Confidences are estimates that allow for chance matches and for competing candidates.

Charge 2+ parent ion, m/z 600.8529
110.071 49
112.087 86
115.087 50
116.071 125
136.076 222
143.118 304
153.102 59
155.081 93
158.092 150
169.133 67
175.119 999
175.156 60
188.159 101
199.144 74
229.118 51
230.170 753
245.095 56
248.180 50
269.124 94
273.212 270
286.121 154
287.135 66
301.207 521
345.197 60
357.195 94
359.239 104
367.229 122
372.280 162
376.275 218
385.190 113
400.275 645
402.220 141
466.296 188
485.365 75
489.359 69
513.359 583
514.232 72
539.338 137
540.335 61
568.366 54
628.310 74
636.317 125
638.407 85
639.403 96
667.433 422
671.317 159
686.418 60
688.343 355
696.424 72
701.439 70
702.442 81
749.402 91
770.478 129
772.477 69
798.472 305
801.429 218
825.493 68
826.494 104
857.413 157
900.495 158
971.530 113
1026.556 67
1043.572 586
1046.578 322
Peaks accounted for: y1 175.119; intact tag 230.170; b2 400.275; b3 513.359; b1 301.207; b5 667.433; y6 688.343; b6 798.472; a1 273.212; y7 801.429; a2 372.280; y6-17 671.317; y8 900.495; int PGM 286.121; y1-17 158.092; a6 770.478; int PGMV 385.190; int PG 155.081; imm. R-17 112.087; a3 485.365; int PGMVE 514.232; y2-17 287.135; int VE 229.118
Best candidate: [TMT6plex]-AVLPGMVER (very high)
Chemical formula: C50[13C]4H94N13[15N]O14S
Calculated monoisotopic mass: 1199.6899 Da
Backbone bonds with an ion: 6 of 8
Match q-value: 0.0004
Stretches of unproven order: P4-G5, V7-E8

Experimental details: The protein sample was treated with trypsin for digestion.